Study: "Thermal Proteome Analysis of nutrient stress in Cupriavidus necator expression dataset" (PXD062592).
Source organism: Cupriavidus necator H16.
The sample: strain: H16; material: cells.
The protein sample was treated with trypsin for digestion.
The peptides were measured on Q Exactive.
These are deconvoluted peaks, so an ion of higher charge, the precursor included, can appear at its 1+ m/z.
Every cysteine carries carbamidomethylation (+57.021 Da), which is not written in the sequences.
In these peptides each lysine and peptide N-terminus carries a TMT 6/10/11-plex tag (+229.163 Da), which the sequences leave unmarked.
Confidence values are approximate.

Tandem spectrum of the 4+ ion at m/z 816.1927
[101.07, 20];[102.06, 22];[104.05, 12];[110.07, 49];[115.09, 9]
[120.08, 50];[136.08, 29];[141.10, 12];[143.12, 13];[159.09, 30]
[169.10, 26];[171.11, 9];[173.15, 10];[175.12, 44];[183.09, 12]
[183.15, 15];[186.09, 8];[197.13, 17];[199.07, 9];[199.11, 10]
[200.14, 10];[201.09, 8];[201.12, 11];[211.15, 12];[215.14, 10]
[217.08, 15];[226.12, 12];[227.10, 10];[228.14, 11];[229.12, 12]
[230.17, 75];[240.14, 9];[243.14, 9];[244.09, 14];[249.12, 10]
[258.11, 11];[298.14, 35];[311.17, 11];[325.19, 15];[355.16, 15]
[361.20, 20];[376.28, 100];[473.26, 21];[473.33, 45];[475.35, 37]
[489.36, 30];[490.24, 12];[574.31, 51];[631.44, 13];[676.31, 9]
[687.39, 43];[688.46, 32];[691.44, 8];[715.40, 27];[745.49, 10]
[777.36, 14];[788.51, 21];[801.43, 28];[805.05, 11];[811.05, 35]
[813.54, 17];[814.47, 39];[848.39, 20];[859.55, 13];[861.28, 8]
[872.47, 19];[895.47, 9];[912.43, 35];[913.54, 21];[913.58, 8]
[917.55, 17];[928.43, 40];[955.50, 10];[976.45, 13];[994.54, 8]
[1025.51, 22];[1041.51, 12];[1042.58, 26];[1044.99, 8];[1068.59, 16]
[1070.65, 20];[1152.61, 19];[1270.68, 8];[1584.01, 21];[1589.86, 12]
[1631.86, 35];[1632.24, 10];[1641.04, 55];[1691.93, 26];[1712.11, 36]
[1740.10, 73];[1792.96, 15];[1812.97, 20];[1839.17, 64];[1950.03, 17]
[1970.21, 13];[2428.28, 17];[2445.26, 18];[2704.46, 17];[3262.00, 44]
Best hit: AWLDVVELDQATPEQVAVLEESHPK
Reliability: good
Precursor error: +2.5 ppm | Intensity explained: 24% | Cleavages seen: 11 of 24 | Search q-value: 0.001 | Source protein: Alkylhydroperoxidase (H16_A1584, Q0KBA5) | Protein positions: 19-43 | Taxon: Cupriavidus necator | Order taken from the database: A1-D4, L8-D9, Q10-A11, P13-V18, E20-H23
Peaks accounted for:
y1: 376.28
tag ion: 230.17
imm. H: 110.07
y2: 473.33
b5: 814.47
imm. W: 159.09
b4: 715.40
y13: 1691.93
b7: 1042.58
imm. E: 102.06
b6: 913.54
imm. Q: 101.07
y7: 1068.59
y14: 1792.96
y6: 955.50
b9: 1270.68